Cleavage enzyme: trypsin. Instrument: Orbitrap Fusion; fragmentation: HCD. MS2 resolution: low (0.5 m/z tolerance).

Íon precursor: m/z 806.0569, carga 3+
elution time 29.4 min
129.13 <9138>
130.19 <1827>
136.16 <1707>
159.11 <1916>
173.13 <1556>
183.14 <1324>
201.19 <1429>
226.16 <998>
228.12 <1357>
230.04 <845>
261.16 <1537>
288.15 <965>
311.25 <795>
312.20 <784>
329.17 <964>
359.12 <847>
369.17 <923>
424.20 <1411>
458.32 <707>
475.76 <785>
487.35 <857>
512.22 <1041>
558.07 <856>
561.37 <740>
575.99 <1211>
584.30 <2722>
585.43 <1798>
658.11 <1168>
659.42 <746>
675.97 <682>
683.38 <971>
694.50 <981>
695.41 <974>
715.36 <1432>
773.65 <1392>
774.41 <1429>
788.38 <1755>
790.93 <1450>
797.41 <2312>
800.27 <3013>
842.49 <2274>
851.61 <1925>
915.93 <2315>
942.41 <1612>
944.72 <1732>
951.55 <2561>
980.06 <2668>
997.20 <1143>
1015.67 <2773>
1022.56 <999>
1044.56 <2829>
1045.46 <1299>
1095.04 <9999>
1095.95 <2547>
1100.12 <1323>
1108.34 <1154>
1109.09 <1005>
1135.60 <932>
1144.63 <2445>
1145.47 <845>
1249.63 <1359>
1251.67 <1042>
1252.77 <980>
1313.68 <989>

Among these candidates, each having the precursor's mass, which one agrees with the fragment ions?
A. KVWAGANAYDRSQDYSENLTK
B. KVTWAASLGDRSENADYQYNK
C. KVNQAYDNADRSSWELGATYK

B - KVTWAASLGDRSENADYQYNK.

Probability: 99%
Interpreted peaks: y_1-H2O 129.13, imm Y 136.16, imm W 159.11, b_2 228.12, y_2 261.16, b_3-H2O 311.25, b_3 or b_6²⁺ 329.17, y_3 424.20, a_4 487.35, y_11²⁺ 694.50, y_5 715.36, precursor-H2O³⁺ 800.27, b_16-H2O²⁺ 842.49, b_16²⁺ 851.61, y_16²⁺ 915.93, y_17²⁺ 951.55, b_18²⁺ 997.20, y_8 1015.67, y_18²⁺ 1044.56, y_19²⁺ 1095.04, b_20²⁺ or y_20-H2O²⁺ 1135.60, y_9 or y_20²⁺ 1144.63